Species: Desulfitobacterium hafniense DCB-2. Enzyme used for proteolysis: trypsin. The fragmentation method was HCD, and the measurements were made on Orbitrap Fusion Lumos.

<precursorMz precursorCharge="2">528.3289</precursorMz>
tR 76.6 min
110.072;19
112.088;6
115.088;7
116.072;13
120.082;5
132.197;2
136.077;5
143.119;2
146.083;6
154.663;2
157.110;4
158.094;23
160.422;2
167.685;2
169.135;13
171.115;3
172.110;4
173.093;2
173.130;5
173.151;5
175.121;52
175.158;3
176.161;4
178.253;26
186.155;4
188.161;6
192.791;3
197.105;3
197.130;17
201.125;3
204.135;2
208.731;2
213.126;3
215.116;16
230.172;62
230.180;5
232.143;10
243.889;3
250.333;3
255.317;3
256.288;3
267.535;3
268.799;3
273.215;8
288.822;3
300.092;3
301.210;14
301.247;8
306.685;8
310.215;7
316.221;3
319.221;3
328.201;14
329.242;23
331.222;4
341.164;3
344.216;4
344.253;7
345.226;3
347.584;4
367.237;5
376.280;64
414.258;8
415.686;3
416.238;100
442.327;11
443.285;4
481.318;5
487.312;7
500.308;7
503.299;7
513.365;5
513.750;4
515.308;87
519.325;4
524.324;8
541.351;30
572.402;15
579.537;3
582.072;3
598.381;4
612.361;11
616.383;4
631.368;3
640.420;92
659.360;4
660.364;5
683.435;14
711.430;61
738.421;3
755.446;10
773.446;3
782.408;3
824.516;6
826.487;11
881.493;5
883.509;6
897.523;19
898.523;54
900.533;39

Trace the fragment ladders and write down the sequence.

The precursor sits at m/z 528.3289 with charge 2+, so the neutral mass is 1054.643 Da.

Starting from water plus a proton (19.018), the y series reads from the C-terminus:
y1 175.121: +156.103 = R
y2 232.143: +57.022 = G
y3 345.226: +113.083 = L/I
y5 541.351: +196.125 = possibly P + V
y6 640.420: +99.069 = V
y7 755.446: +115.026 = D
End of the y ladder to MH+: 300.20 = A with the terminal +229.16

Stepping through the b ions from the N-terminus, beginning from a proton (1.007):
b1 301.210: +300.203 = A with the terminal +229.16
b2 416.238: +115.028 = D
b3 515.308: +99.070 = V
b4 612.361: +97.053 = P
b5 711.430: +99.069 = V
b6 824.516: +113.086 = L/I
MH+ minus water minus the last b ion: 213.12 = possibly G + R, or N + V

The matching peptide is [TMT6plex]-ADVPVLGR; 1054.634 Da is its calculated mass. The steps do not tell L from I, so the letters chosen there are not shown by the ladders.

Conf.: very high, 99%
Ions assigned:
- Imm-R-NH3, 112.088
- LG-CO internal, 143.119
- y1-H2O, 157.110
- y1-NH3, 158.094
- VP-CO internal, 169.135
- LG internal, 171.115
- y1, 175.121
- VP internal, 197.130
- y2-NH3, 215.116
- tag ion, 230.172
- y2, 232.143
- a1, 273.215
- b1, 301.210
- PVL internal, 310.215
- y3-NH3, 328.201
- y3, 345.226
- PVLG internal, 367.237
- b2, 416.238
- a3, 487.312
- b3, 515.308
- parent-H2O^2, 519.325
- y5-NH3, 524.324
- y5, 541.351
- b4, 612.361
- y6, 640.420
- a5, 683.435
- b5, 711.430
- y7-NH3, 738.421
- y7, 755.446
- b6, 824.516